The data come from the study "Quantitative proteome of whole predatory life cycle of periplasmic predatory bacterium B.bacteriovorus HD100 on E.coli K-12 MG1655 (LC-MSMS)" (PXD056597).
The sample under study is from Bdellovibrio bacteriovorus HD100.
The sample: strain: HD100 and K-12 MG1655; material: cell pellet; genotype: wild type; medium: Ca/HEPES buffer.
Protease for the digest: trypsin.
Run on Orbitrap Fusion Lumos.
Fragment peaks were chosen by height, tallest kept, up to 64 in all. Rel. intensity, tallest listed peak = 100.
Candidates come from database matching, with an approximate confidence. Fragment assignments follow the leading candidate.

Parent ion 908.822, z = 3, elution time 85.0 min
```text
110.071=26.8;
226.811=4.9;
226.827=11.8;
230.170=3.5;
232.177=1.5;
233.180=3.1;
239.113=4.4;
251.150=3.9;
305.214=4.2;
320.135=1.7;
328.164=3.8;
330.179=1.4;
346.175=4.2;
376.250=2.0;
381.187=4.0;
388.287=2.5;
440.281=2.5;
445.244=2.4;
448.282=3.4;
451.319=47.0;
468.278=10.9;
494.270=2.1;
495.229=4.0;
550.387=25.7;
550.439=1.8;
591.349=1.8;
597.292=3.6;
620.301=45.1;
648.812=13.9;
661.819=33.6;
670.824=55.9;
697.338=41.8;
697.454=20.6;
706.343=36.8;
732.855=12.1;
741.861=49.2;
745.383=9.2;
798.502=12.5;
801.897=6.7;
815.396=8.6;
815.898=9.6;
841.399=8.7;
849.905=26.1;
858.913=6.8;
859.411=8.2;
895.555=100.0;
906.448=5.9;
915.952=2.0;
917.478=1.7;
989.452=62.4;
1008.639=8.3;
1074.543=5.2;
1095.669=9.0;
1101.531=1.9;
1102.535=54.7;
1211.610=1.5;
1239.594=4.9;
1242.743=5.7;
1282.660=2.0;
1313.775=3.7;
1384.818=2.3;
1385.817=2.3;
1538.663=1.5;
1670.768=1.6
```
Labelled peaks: y1 +K[TMTpro] (451.319), y2 +V (550.387), y3 +F (697.454), y4 +T (798.502), y5 +P (895.555), y5++ (448.282), y6 +L (1008.639), y7 +S (1095.669), y8 +F (1242.743), y9 +A (1313.775), y10 +A (1384.818), b1 +[TMTpro]-Y (468.278), b3 +YN (745.383), b5 +ED (989.452), b6 +L (1102.535), b7 +H (1239.594), b7++ (620.301), b8++ +T (670.824), b9++ +A (706.343), b10++ +A (741.861), b11++ +F (815.396), b12++ +S (858.913), b8-H2O++ (661.819), b9-H2O++ (697.338), b10-H2O++ (732.855), b12-H2O++ (849.905), b13-H2O++ (906.448), a1 (440.281), a6 (1074.543), int. HT (239.113), int. LH (251.150), int. PTF-H2O (328.164), int. PTF (346.175), int. HTAA (381.187), int. FSLP (445.244), H immonium (110.071), cleaved tag (305.214), b11++ isotope (815.898), b12++ isotope (859.411), y10 isotope (1385.817)
Best match: [TMTpro]-YYNEDLHTAAFSLPTFVK[TMTpro]
Chance of being right: 0.99
Modifications: a TMTpro tag on the N-terminus and a TMTpro tag on K18 | Elemental formula: C116[13C]14H192N24[15N]4O35 | Neutral mass: 2723.444 Da